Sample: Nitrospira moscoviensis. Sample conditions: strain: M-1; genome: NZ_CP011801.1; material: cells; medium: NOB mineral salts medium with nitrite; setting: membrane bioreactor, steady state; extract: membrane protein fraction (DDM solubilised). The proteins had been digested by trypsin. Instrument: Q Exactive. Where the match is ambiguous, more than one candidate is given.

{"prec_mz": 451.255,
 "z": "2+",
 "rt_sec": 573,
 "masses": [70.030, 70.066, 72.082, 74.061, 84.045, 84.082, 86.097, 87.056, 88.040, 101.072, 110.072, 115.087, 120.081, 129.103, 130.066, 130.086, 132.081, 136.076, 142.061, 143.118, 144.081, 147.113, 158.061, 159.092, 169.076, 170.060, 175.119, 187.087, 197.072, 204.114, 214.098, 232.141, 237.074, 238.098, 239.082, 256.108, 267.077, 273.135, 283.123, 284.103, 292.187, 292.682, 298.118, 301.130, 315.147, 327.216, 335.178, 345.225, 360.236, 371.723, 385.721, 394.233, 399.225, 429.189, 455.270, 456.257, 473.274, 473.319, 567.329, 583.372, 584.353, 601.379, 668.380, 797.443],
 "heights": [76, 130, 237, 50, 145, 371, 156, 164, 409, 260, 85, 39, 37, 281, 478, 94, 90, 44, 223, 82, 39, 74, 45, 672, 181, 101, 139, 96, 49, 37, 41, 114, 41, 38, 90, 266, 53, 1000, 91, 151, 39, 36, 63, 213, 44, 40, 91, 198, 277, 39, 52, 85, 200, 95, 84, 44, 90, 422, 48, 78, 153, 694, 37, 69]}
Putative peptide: NWQLGRK
Estimated probability: 99%
Alternative assignments: none close
PTMs: none; Molecular formula: C40H64N14O10; Monoisotopic mass: 900.4930 Da; Explained intensity: 57%; Order not fixed by the main ion series: G5-R6
Annotation:
84.045 Imm-Q-NH3
84.082 Imm-K-NH3
86.097 Imm-L/I
87.056 a1
101.072 Imm-Q
129.103 y1-H2O
130.086 y1-NH3
147.113 y1
159.092 Imm-W
273.135 a2
283.123 b2-H2O
284.103 b2-NH3
292.682 y5-NH3²⁺
301.130 b2
315.147 internal WQ
327.216 internal LGR
360.236 y3
385.721 y6-NH3²⁺
394.233 y6²⁺
429.189 b3
455.270 internal QLGR
473.319 y4
584.353 y5-NH3
601.379 y5